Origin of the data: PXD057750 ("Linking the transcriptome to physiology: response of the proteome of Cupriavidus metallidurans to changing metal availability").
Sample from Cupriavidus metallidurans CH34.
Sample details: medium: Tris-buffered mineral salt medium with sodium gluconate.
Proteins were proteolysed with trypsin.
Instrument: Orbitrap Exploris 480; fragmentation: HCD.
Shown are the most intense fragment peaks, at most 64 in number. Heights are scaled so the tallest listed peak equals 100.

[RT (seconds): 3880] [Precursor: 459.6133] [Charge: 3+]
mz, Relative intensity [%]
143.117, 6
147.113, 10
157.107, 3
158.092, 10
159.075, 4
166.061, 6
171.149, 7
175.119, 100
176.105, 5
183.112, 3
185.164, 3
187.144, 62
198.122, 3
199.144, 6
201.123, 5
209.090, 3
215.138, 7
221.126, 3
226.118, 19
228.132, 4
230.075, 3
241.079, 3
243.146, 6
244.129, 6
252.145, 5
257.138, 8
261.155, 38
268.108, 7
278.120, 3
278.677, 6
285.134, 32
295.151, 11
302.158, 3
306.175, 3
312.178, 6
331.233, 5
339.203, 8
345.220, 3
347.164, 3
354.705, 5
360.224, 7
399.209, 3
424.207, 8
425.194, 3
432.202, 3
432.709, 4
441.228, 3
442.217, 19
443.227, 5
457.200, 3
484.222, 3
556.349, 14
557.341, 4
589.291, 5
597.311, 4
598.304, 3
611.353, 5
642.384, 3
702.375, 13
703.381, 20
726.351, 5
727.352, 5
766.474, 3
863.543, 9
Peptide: TGLNKPPIPQLAK - 90%
Mods: none
Formula: C63H109N17O17
Cleavages seen: 7 of 12
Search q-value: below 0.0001
Source protein: Isochorismatase hydrolase (ycaC, Q1LFE3)
Annotated peaks: 556.349 y5, 147.113 y1, 863.543 y8, 278.677 y5^2+, 611.353 b6, 354.705 b7^2+, 201.123 y2-NH3, 331.233 y3, 159.075 b2, 306.175 b6^2+, 766.474 y7